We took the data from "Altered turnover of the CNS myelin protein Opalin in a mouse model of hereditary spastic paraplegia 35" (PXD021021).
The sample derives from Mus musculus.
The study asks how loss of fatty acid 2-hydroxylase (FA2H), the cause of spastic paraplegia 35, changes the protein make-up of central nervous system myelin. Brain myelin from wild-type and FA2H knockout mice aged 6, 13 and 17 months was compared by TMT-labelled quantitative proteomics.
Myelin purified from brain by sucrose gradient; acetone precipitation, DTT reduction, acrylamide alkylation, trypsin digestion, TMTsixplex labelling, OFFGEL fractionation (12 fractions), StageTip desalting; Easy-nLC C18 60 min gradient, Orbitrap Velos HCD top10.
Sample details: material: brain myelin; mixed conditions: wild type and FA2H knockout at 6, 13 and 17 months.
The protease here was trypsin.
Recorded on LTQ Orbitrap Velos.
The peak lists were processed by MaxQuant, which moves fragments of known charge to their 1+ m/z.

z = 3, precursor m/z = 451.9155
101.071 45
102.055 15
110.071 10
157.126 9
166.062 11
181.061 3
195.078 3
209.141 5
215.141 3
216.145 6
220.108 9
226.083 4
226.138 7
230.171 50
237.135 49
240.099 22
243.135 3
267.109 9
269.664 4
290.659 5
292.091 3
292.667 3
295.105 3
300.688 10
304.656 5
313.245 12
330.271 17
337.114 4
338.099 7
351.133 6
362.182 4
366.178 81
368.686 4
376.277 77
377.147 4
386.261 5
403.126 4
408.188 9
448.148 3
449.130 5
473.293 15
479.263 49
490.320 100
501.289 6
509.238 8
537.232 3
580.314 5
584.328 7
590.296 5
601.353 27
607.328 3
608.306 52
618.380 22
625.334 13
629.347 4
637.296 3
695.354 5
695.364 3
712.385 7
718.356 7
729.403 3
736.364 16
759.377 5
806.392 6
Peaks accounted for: 490.320 y(2), 366.178 b(3), 376.277 y(1), 608.306 b(5), 230.171 intact tag, 237.135 b(2), 479.263 b(4), 101.071 Q immonium, 601.353 y(3)-NH3, 618.380 y(3), 736.364 b(6), 102.055 E immonium, 473.293 y(2)-NH3, 110.071 H immonium, 267.109 internal HE, 509.238 internal HELE, 718.356 b(6)-H2O, 590.296 b(5)-H2O, 580.314 a(5), 304.656 b(5)^2, 209.141 a(2), 368.686 b(6)^2, 215.141 internal EL-CO, 243.135 internal EL
Best hit: VHELEQQNK[TMT6plex], probability 0.99
Modified residues: a TMT 6/10/11-plex tag on K9 | Elemental formula: C55[13C]4H97N16[15N]O19 | Intensity explained: 73% | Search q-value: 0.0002 | Protein: Neurofilament light polypeptide (Nefl, P08551) | Protein positions: 108-116 | Neutral mass: 1352.725 Da | Residues the ladder does not order: V1-H2